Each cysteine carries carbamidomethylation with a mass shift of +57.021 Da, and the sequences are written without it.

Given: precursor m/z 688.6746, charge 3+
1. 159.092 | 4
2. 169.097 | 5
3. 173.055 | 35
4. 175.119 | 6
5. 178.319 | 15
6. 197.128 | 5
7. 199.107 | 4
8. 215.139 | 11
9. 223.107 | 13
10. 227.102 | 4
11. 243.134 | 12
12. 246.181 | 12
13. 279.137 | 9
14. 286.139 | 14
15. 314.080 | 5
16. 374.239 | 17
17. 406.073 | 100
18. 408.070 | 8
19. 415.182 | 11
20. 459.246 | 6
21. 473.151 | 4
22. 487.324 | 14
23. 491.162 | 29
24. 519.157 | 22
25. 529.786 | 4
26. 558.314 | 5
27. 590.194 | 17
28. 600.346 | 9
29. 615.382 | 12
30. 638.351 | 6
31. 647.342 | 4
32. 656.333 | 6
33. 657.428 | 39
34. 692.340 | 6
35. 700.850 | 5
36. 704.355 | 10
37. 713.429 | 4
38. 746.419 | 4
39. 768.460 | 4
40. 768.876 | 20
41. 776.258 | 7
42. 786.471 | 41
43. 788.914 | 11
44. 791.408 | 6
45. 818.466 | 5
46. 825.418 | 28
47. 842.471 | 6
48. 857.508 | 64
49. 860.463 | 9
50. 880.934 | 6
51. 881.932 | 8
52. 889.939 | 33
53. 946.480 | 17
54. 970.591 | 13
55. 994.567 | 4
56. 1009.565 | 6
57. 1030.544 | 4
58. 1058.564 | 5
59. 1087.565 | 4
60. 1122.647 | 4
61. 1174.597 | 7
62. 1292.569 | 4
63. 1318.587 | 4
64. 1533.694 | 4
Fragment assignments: {"y2 +VK": 246.181, "y4 +QL": 487.324, "y6 +GA": 615.382, "y7 +M": 746.419, "y8 +N": 860.463, "y12++": 704.355, "y13++ +E": 768.876, "y14++ +L": 825.418, "y15++ +E": 889.939, "y16++ +I": 946.480, "b1 +(+43.01)-E": 173.055, "b2 +I": 286.139, "b3 +E": 415.182, "b10": 1318.587, "y15-H2O++": 880.934}
Proposed peptides: {"(+43.01)-EIELEDRFENMGAQLVK": "90%"}
Formula: C88H142N24O31S | Precursor mass error: +1.3 ppm | Share of listed intensity explained: 28% | Stretches of unproven order: D6-E9, G12-A13, Q14-L15, V16-K17

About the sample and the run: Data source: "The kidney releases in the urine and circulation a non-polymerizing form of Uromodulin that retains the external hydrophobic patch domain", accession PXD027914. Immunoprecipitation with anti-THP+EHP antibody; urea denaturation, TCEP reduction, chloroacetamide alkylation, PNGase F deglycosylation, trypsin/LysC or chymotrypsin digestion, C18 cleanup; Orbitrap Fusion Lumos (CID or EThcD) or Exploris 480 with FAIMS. Sample conditions: organism: Homo sapiens; method: Orbitrap Fusion Lumos, trypsin digest, EThcD. Cleavage enzyme: trypsin. Peptides were fragmented with HCD.